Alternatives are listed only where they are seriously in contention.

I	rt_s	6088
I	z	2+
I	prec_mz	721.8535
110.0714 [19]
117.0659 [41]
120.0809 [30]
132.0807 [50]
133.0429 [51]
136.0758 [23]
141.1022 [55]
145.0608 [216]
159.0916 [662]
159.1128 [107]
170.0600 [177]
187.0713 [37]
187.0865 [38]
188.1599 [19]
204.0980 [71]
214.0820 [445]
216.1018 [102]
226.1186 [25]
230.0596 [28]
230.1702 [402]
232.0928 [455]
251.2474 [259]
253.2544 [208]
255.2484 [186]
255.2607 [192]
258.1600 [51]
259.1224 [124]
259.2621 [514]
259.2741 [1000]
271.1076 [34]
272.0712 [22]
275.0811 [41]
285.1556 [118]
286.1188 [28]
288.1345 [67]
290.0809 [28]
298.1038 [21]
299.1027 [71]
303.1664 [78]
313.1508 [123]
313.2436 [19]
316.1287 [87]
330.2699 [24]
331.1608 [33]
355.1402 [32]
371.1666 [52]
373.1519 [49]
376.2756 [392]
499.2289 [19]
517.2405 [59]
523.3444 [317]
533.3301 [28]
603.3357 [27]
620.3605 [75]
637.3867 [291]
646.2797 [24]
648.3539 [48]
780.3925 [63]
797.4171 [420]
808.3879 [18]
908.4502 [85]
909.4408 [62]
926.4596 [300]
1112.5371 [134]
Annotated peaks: 376.28 is y1 +K(tmt) | 523.34 is y2 +F | 637.39 is y3 +N | 797.42 is y4 +C(cam) | 926.46 is y5 +E | 1112.54 is y6 +W | 145.06 is b2 +SG | 232.09 is b3 +S | 331.16 is b4 +V | 517.24 is b5 +W | 646.28 is b6 +E | 620.36 is y3-17 | 780.39 is y4-17 | 908.45 is y5-18 | 909.44 is y5-17 | 214.08 is b3-18 | 313.15 is b4-18 | 499.23 is b5-18 | 117.07 is a2 | 204.10 is a3 | 303.17 is a4 | 272.07 is int EC(cam)-18 | 275.08 is int C(cam)N | 288.13 is int WE-28 | 290.08 is int EC(cam) | 316.13 is int WE | 120.08 is immonium F | 133.04 is immonium C(cam) | 159.09 is immonium W | 230.17 is whole tag
Match: SGSVWEC(cam)NFK(tmt), firm
PTMs: carbamidomethylation on C7 and a TMT 6/10/11-plex tag on K10; Error: +4.3 ppm; Explained intensity: 57%; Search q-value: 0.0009; Stretches of unproven order: S1-G2

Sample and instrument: Source species: Mytilus galloprovincialis. Proteolysis: trypsin. Which instrument? LTQ Orbitrap Elite.